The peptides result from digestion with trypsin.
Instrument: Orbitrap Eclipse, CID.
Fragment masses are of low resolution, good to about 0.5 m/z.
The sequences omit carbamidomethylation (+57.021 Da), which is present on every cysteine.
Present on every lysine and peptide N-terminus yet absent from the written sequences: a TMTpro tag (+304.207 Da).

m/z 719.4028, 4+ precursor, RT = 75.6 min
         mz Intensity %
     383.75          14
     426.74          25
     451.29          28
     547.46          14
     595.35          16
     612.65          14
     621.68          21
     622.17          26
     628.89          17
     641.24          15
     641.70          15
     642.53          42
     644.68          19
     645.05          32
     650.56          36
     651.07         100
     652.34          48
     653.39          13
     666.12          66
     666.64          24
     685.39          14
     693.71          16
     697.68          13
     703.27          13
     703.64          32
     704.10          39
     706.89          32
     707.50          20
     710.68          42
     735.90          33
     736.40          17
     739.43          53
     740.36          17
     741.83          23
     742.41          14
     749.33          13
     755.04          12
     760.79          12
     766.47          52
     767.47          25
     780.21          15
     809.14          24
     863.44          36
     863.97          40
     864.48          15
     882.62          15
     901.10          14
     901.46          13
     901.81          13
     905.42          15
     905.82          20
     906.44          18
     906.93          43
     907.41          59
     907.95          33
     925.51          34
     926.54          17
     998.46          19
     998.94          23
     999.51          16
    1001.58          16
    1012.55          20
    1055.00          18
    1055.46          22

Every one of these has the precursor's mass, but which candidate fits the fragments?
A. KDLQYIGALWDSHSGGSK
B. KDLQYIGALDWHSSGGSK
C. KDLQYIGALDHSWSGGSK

Option C. Matches (b and y ions) = 13 for A, 15 for B and 19 for C.

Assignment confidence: 0.99
Assigned peaks: [(426.74, "b2^2+"), (451.29, "y1"), (547.46, "b4^2+"), (595.35, "y3"), (628.89, "b5^2+"), (651.07, "b12^3+"), (652.34, "y4"), (653.39, "y4 isotope"), (685.39, "b6^2+"), (739.43, "y5"), (740.36, "y5 isotope"), (863.97, "b10^2+"), (925.51, "y6"), (926.54, "y6 isotope"), (1012.55, "y7")]